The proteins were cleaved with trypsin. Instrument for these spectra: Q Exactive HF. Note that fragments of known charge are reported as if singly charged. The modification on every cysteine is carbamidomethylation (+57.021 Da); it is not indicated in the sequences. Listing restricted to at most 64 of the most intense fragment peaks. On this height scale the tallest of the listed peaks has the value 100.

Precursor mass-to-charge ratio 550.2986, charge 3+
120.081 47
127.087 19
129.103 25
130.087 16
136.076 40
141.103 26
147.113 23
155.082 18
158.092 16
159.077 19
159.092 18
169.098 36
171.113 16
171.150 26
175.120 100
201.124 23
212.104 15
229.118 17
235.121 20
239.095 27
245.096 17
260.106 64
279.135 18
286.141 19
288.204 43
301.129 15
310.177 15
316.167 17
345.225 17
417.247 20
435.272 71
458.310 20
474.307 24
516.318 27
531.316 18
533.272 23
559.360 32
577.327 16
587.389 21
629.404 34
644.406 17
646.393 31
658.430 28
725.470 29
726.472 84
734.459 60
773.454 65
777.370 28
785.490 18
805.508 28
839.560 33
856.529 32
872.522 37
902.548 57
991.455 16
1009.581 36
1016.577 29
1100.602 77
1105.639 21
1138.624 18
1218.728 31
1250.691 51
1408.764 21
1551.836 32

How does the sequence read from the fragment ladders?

The neutral mass is 1647.874 Da for the 3+ precursor at m/z 550.2986.

y series | from C-terminus | start H2O + H+ (19.018):
y1 175.120: +156.102 = R
y2 288.204: +113.084 = L/I
y ion 559.360: +271.156 = an unassigned stretch
y ion 658.430: +99.070 = V
y ion 773.454: +115.024 = D
y ion 872.522: +99.068 = V
y ion 1009.581: +137.059 = H
y ion 1138.624: +129.043 = E
y ion 1551.836: +413.212 = an unassigned stretch
Delta mass, final y ion to intact peptide (MH+): 97.05 = P

b series, N-terminal residue first, counted from a proton (1.007):
b2 155.082: +154.075 = possibly G + P
b3 212.104: +57.022 = G
b ion 777.370: +565.266 = an unassigned stretch

The complement of y 1551.836 lies 57.03 from b 155.082: G
The complement of y 1138.624 lies 299.16 from b 212.104: possibly L/I + W

Putting the steps together: PGG<299.16>EHVDV<271.156>LR. This is not a full sequence. I and L are not distinguished.

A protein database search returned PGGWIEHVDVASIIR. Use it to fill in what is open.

Gap 299.16 -> WI (299.163)
Gap 271.156 -> ASI (271.153)
The whole peptide comes to 1647.873 Da, against 1647.874 measured.

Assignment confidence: 0.99
Fragment matches: y1 = 175.12, y2 = 288.20, y5 = 559.36, y6 = 658.43, y7 = 773.45, y8 = 872.52, y9 = 1009.58, y10 = 1138.62, y14 = 1551.84, b2 = 155.08, b3 = 212.10, b7 = 777.37, y1-NH3 = 158.09, a2 = 127.09, DVA internal = 286.14, GGW internal = 301.13, immonium W = 159.09